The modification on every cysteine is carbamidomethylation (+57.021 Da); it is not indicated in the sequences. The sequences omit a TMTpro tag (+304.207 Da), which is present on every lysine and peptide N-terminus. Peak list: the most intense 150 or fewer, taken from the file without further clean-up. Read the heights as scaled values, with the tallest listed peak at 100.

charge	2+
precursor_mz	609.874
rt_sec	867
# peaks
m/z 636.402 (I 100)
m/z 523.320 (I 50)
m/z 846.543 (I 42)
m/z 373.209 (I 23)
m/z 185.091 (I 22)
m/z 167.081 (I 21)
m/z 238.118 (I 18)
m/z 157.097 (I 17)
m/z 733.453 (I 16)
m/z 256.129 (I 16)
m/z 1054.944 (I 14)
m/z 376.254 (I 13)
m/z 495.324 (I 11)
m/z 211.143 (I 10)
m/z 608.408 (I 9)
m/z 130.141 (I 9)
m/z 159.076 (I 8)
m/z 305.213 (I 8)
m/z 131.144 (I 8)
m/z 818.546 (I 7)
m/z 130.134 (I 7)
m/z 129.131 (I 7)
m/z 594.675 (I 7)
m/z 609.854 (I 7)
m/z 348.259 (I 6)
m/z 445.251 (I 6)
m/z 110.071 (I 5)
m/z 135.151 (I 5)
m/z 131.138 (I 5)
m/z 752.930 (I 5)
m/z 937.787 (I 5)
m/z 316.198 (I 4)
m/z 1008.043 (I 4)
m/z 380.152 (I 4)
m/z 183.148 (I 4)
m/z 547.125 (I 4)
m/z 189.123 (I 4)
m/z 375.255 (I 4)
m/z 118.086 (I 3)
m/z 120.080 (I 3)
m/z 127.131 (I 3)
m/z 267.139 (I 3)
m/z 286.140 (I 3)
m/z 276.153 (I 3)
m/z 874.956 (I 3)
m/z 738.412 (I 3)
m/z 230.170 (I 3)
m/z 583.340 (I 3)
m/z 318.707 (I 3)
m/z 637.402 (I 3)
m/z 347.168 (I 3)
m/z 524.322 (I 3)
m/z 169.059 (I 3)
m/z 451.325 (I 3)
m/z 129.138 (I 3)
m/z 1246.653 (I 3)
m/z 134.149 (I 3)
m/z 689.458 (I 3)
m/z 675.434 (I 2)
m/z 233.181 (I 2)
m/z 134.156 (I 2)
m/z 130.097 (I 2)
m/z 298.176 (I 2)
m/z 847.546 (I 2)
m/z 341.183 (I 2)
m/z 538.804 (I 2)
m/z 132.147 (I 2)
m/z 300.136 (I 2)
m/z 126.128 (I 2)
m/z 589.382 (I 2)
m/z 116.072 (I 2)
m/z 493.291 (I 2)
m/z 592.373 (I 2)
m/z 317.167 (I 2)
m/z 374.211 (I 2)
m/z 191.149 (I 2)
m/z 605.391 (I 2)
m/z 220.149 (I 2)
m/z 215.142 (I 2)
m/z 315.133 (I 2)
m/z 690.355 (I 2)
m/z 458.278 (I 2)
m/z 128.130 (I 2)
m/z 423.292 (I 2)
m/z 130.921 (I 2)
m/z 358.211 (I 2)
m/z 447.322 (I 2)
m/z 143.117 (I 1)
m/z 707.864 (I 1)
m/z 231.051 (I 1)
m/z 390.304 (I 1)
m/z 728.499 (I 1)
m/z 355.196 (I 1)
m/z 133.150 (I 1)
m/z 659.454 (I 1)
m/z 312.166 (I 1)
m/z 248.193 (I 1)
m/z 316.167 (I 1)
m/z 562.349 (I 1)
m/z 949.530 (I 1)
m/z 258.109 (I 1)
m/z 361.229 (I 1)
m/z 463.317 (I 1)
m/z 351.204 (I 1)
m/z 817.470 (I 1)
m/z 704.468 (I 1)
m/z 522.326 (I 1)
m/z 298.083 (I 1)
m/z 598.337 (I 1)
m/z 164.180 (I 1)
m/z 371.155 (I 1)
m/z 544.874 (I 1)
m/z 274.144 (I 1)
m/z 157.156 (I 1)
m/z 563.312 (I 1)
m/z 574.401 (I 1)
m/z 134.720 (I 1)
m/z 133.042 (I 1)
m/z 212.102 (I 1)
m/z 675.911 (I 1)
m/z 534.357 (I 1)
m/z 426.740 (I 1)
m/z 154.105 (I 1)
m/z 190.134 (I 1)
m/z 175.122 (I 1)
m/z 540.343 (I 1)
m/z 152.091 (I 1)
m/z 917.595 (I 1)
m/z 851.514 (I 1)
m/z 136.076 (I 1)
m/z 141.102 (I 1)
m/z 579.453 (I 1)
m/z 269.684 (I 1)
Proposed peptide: AFIPLPSAV [near certain]
Modified residues: only the fixed ones | Bonds covered: 8 of 8 | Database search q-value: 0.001 | Species: Homo sapiens | Termini: one end was not made by the enzyme | Order not shown by the fragments: none
Explained peaks:
y(1)+	118.086
imm(F)	120.080
reporter ion	126.128
reporter ion	127.131
reporter ion	128.130
reporter ion	129.131
reporter ion	129.138
reporter ion	130.134
reporter ion	130.141
reporter ion	131.138
reporter ion	131.144
reporter ion	132.147
reporter ion	133.150
reporter ion	134.149
reporter ion	134.156
reporter ion	135.151
int PS-CO	157.097
int SA	159.076
int PS-H2O	167.081
int IP-CO	183.148
int PS	185.091
y(2)+	189.123
int IP	211.143
int PSA-H2O	238.118
int PSA	256.129
y(3)+	276.153
int LPS	298.176
intact tag	305.213
a(1)+	348.259
y(4)-H2O+	355.196
int FIP	358.211
y(4)+	373.209
y(4)+ 13C	374.211
b(1)+	376.254
a(2)+	495.324
b(2)+	523.320
b(2)+ 13C	524.322
y(6)+	583.340
b(3)+	636.402
b(3)+ 13C	637.402
b(4)+	733.453
a(5)+	818.546
b(5)+	846.543
b(5)+ 13C	847.546

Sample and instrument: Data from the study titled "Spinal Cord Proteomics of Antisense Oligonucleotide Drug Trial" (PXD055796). Sample origin: Homo sapiens. The sample: run type: fraction series; material: spinal cord tissue; extract: high-pH reversed-phase peptide fraction; fraction: 24. Enzymatic digestion was performed using trypsin. Instrument used: Orbitrap Astral. Fragmentation used: HCD.